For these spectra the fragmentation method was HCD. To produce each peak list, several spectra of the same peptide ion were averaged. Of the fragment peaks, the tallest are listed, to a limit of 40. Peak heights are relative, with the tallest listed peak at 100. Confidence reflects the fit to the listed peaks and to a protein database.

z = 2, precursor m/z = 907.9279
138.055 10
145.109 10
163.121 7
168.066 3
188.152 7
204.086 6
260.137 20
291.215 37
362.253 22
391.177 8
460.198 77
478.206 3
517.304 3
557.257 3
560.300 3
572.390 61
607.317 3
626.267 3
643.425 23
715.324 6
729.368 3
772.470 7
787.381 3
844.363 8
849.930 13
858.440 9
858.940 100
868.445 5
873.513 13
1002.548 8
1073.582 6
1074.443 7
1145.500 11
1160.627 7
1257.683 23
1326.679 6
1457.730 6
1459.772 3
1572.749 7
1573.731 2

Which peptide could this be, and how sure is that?
* (itraq4)-DMS(ph)PSAETEAPLAK(itraq4) (secure)

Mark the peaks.
mz,ion
291.215,y1
362.253,y2
572.390,y4
643.425,y5
772.470,y6
873.513,y7
1002.548,y8
1160.627,y10
1257.683,y11
260.137,b1
391.177,b2
1457.730,y13-H3PO4
729.368,y13-H3PO4++
460.198,b3-H3PO4
557.257,b4-H3PO4
715.324,b6-H3PO4
844.363,b7-H3PO4
1074.443,b9-H3PO4
1145.500,b10-H3PO4
858.940,prec-H3PO4++
145.109,cleaved tag

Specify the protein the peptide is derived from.
Microtubule-associated protein 4 (Map4, P27546), residues 515 to 528.

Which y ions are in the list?
y1, y2, y4, y5, y6, y7, y8, y10 and y11.

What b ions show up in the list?
b1 and b2.